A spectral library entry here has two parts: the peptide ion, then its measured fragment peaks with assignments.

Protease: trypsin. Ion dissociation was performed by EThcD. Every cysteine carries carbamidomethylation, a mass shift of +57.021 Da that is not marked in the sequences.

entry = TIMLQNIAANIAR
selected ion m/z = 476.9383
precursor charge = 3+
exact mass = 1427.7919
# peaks
134.948 / 14
148.466 / 17
148.482 / 21
148.489 / 26
148.497 / 52
148.506 / 83
148.514 / 71
148.522 / 52
148.530 / 24
148.538 / 20
148.546 / 14
148.553 / 14
148.569 / 13
150.115 / 14
168.850 / 16
175.118 / 38 y1
178.313 / 31
178.320 / 295
187.139 / 25
187.144 / 215 a2
200.251 / 17
215.131 / 25
215.138 / 253 b2
230.137 / 35 z2
232.165 / 177 c2
237.145 / 23 y4++
246.155 / 108 y2
259.025 / 16
264.507 / 14
272.663 / 41 y5++
290.029 / 17
305.228 / 17
308.182 / 141 y6++
314.181 / 44
346.179 / 39 b3
351.185 / 81
359.239 / 50 y3
371.449 / 18
385.216 / 23
393.730 / 385
407.728 / 485
413.250 / 65
424.750 / 29
443.246 / 336
457.264 / 154 z4
459.264 / 58 b4
462.730 / 23
466.004 / 19
471.262 / 197 precursor-NH3+++
473.283 / 159 y4
478.765 / 70
485.775 / 19 y9++
486.276 / 29 internal-IMLQ
500.297 / 21
528.301 / 151 z5
535.786 / 32
542.316 / 39 y10++
544.319 / 418 y5
569.314 / 22 b5-H2O
587.322 / 36 b5
588.834 / 16
592.328 / 94
599.336 / 37 z6
599.825 / 31 z11++
600.316 / 29
604.348 / 343 c5
607.836 / 277 y11++
615.356 / 1000 y6
636.680 / 23
640.368 / 20
655.248 / 20
656.368 / 105 z12++
662.453 / 17
669.883 / 109
674.377 / 21
684.384 / 31
684.733 / 21
718.391 / 76 c6
728.439 / 36 y7
787.249 / 19
796.439 / 27 b7-H2O
814.448 / 128 b7
826.464 / 372 z8
831.476 / 35 c7
842.482 / 67 y8
884.539 / 23
886.485 / 27
902.511 / 164 c8
954.523 / 92 z9
973.549 / 307 c9
1070.561 / 23 b10
1087.593 / 66 c10
1104.081 / 20
1198.647 / 314 z11
1210.674 / 29
1228.703 / 22
1271.712 / 496 c12
1312.736 / 34 z12+H
1314.731 / 22
1370.760 / 23
$$$$
ID confidence: secure

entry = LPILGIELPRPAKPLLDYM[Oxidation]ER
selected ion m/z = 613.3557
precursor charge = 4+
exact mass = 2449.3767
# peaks
163.039 / 35
168.537 / 42
169.151 / 42
174.281 / 46
176.715 / 41
178.317 / 1000
187.678 / 47
191.949 / 39
197.330 / 43
199.270 / 38
202.348 / 41
206.917 / 41
224.396 / 45
341.254 / 55 c3
368.685 / 47
391.651 / 45
468.893 / 44
494.245 / 46
507.591 / 61
511.359 / 139 c5
544.280 / 46
556.554 / 56
598.241 / 223 z4
604.309 / 55
606.965 / 75
607.000 / 73
609.047 / 54
609.343 / 61
610.730 / 124
624.442 / 94 c6
644.411 / 119 c12++
669.278 / 74
688.053 / 51
706.116 / 52
713.269 / 118 z5
744.889 / 92 z12++
745.393 / 117 z12++ isotope
753.484 / 115 c7
756.662 / 55
756.985 / 168 c14++
767.414 / 299
767.665 / 119
767.886 / 49
769.424 / 57
797.778 / 100
819.899 / 64
826.353 / 181 z6
842.444 / 51
848.562 / 68
849.960 / 203 z14++
866.936 / 62
870.069 / 315 c16++
886.451 / 68
890.930 / 64
914.479 / 148 z15++
919.450 / 121
919.957 / 151
920.524 / 80
920.948 / 58
921.503 / 92
927.581 / 222 c17++
939.435 / 146 z7
971.520 / 73
972.016 / 151
999.531 / 82 z17++
1008.044 / 59
1009.111 / 71 c18++
1009.615 / 191
1017.878 / 66
1023.226 / 88
1023.889 / 65
1056.077 / 59 z18++
1056.574 / 178
1064.582 / 62
1082.631 / 123 c19++
1112.615 / 204 z19++
1147.151 / 189 c20++
1176.242 / 61
1196.674 / 155
$$$$
ID confidence: probable

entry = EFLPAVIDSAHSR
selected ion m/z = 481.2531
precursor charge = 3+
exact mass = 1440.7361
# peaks
148.506 / 26
178.314 / 77
178.321 / 137
185.139 / 52
199.180 / 47
226.118 / 107
227.175 / 170
244.129 / 42
246.132 / 21 z2
247.075 / 24
262.150 / 45 y2
277.118 / 38 b2
336.656 / 37 y6++
344.196 / 54
351.521 / 407 y10+++
355.233 / 136
359.692 / 148
367.203 / 54
367.704 / 200
372.191 / 211 b3-H2O
383.190 / 80 z3
389.216 / 82 y11+++
390.202 / 79 b3
393.198 / 179 y7++
422.719 / 21
424.246 / 27
442.732 / 26 y8++
459.750 / 44
468.317 / 90
469.244 / 21 b4-H2O
469.320 / 108
475.249 / 619 precursor-H2O+++
478.251 / 63 y9++
492.256 / 166
504.281 / 152 c4
526.777 / 1000 y10++
540.281 / 28 b5-H2O
541.259 / 88 z5
546.266 / 24
547.269 / 25
553.783 / 37
564.351 / 25
575.315 / 57 c5
583.319 / 115 y11++
589.320 / 47
590.324 / 83
603.371 / 26
605.340 / 77
606.342 / 134
612.297 / 29
612.371 / 58
614.399 / 28
620.811 / 69
639.348 / 78 b6-H2O
640.665 / 40
647.877 / 75
648.844 / 454 z12++
656.285 / 36 z6
672.305 / 32 y6
674.387 / 35 c6
683.858 / 53
685.336 / 57
691.867 / 191
733.397 / 100
734.401 / 329
769.370 / 35 z7
787.469 / 91 c7
815.461 / 24
829.421 / 31
831.472 / 52
833.440 / 24
868.438 / 51 z8
888.489 / 30
902.495 / 103 c8
905.512 / 64
933.581 / 53
939.474 / 265 z9
944.549 / 469
946.501 / 85
958.464 / 29
960.568 / 158
961.014 / 26
961.575 / 891
962.508 / 132
1060.564 / 150 c10
1149.613 / 30 z11
1153.611 / 60
1197.623 / 108 c11
1283.655 / 22 c12-H
1284.654 / 72 c12
1286.668 / 44
1297.684 / 71 z12+H
1313.730 / 22
1383.722 / 26
$$$$
ID confidence: secure